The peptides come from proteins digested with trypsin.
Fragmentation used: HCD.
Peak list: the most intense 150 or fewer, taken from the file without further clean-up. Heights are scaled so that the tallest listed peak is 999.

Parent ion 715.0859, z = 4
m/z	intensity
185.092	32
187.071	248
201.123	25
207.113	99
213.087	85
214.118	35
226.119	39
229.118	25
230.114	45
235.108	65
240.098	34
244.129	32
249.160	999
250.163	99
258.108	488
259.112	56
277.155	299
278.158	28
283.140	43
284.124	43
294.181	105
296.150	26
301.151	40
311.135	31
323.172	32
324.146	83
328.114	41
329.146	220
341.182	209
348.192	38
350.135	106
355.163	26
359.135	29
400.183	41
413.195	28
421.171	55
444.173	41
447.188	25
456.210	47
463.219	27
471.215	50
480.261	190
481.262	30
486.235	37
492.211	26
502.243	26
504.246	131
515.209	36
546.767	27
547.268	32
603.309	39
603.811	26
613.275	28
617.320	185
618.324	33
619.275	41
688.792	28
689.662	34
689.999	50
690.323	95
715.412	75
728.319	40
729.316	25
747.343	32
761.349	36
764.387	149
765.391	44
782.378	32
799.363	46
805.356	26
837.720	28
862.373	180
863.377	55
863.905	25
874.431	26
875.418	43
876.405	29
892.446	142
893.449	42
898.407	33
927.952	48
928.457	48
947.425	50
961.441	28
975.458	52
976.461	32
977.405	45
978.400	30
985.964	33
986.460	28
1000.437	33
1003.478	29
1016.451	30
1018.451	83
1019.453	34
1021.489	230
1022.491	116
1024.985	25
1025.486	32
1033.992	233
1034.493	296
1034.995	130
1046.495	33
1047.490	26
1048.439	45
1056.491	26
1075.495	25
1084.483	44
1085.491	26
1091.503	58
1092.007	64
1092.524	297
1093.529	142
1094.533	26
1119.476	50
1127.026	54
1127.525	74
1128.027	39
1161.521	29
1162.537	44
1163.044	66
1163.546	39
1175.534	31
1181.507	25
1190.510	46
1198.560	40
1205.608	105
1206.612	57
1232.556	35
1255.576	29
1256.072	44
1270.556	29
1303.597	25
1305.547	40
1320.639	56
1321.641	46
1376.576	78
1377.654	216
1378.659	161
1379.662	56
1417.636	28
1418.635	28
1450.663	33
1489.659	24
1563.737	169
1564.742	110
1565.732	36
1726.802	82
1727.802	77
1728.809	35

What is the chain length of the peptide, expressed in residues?
Residues: 24.

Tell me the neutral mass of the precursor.
Multiplying (m/z − 1.00728) by 4 gives a neutral mass of 2856.314 Da.

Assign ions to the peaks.
294.181,y2 +FK
480.261,y3 +W
617.320,y4 +H
764.387,y5 +F
892.446,y6 +Q
1021.489,y7 +E
1092.524,y8 +A
546.767,y8^2
1205.608,y9 +L
603.309,y9^2
1320.639,y10 +D
1377.654,y11 +G
1563.737,y12 +W
782.378,y12^2
1726.802,y13 +Y
863.905,y13^2
927.952,y14^2 +K
1033.992,y16^2 +PD
689.662,y16^3
1091.503,y17^2 +D
1127.026,y18^2 +A
1162.537,y19^2 +A
1255.576,y21^2 +DA
277.155,b2 +LY
348.192,b3 +A
463.219,b4 +D
875.418,y6-NH3
1003.478,y7-H2O
502.243,y7-H2O^2
1075.495,y8-NH3
1024.985,y16-H2O^2
249.160,a2
185.092,DP-CO internal
187.071,AD internal
201.123,DL-CO internal
207.113,YA-CO internal
213.087,DP internal
214.118,AAA internal
229.118,DL internal
230.114,EQ-CO internal
235.108,YA internal
240.098,EQ-H2O internal
244.129,DK internal
258.108,EQ internal
284.124,ADP internal
296.150,HW-CO internal
311.135,AEQ-H2O internal
324.146,HW internal
328.114,DPD internal
329.146,AEQ internal
341.182,PDK internal
350.135,YAD internal
355.163,AADP internal
359.135,WGD internal
413.195,QFH internal
421.171,YADA internal
456.210,DPDK internal
471.215,FHW internal
504.246,PDKY internal
690.323,PDKYW internal
747.343,PDKYWG internal
250.163,a2+i
259.112,EQ internal+i
278.158,b2+i
481.262,y3+i
547.268,y8^2+i
603.811,y9^2+i
618.324,y4+i
689.999,y16^3+i
765.391,y5+i
893.449,y6+i
928.457,y14^2+i
1022.491,y7+i
1025.486,y16-H2O^2+i
1034.493,y16^2+i
1034.995,y16^2+2i
1092.007,y17^2+i
1093.529,y8+i
1094.533,y8+2i
1127.525,y18^2+i
1128.027,y18^2+2i
1163.044,y19^2+i
1163.546,y19^2+2i
1206.612,y9+i
1256.072,y21^2+i
1321.641,y10+i
1378.659,y11+i
1379.662,y11+2i
1564.742,y12+i
1565.732,y12+2i
1727.802,y13+i
1728.809,y13+2i

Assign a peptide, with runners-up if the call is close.
1. LYADAAADPDKYWGDLAEQFHWFK: 99%